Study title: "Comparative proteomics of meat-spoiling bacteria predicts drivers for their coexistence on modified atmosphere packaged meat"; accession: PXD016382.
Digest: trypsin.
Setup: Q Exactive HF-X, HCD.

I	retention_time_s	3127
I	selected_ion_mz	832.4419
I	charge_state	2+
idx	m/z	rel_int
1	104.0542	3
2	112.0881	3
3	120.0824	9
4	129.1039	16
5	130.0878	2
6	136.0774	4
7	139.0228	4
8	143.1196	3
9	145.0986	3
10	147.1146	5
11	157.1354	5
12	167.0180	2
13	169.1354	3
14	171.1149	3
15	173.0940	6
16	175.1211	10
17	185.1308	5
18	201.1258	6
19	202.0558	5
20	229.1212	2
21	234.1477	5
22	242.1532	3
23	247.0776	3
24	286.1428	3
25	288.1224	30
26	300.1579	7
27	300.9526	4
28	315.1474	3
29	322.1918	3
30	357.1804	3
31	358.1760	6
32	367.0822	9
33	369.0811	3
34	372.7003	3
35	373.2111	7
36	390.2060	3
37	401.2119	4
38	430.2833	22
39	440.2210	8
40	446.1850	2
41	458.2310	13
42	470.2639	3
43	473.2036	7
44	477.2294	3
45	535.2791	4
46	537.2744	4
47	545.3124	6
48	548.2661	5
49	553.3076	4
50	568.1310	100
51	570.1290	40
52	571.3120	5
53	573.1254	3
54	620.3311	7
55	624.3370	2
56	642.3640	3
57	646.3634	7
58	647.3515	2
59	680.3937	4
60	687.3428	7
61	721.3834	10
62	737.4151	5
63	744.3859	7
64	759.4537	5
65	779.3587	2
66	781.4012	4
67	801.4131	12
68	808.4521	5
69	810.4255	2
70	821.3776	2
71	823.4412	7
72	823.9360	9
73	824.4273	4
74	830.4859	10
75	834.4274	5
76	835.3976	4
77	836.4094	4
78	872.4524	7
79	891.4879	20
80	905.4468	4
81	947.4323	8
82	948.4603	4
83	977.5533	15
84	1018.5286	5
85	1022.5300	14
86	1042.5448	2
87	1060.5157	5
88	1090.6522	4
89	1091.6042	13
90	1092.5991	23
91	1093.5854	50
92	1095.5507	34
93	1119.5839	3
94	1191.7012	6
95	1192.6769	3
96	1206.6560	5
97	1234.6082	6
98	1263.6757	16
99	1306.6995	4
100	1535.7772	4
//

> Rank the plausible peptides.
TADIGIAMGITGTEVSK
Conf.: 0.99

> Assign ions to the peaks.
104.0542 immonium M, 129.1039 y1-18, 130.0878 y1-17, 145.0986 a2, 147.1146 y1, 173.0940 b2, 234.1477 y2, 242.1532 internal GIA, 286.1428 internal DIG, 288.1224 b3, 300.1579 internal ADI, 357.1804 internal ADIG, 373.2111 a4, 401.2119 b4, 440.2210 b5-18, 458.2310 b5, 553.3076 b6-18, 571.3120 b6, 620.3311 y6, 624.3370 b7-18, 721.3834 y7, 823.4412 precursor-18^2, 823.9360 precursor-17^2, 891.4879 y9, 1022.5300 y10, 1206.6560 y12, 1263.6757 y13

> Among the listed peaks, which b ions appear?
b2, b3, b4, b5 and b6.

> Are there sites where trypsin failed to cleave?
Missed cleavages: none.